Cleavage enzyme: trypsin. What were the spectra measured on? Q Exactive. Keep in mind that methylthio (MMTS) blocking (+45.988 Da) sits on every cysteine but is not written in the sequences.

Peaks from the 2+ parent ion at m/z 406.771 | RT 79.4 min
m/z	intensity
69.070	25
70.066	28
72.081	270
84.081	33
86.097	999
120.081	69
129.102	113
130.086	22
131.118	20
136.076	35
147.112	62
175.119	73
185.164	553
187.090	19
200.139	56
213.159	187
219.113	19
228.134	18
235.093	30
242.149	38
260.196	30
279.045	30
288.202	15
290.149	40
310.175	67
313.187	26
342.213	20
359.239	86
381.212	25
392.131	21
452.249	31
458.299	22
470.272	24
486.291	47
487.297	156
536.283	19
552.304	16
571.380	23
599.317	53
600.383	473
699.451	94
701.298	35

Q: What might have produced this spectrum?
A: IVLQALR
P(correct): 0.99

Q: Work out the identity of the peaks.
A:
Imm-L/I	86.097
a2	185.164
y5	600.383
Imm-V	72.081
b2	213.159
y4	487.297
y6	699.451
y3	359.239
y1	175.119
int. LQ	242.149
int. LQA	313.187
y4-NH3	470.272
y3-NH3	342.213
y2	288.202

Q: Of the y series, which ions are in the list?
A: y1, y2, y3, y4, y5 and y6.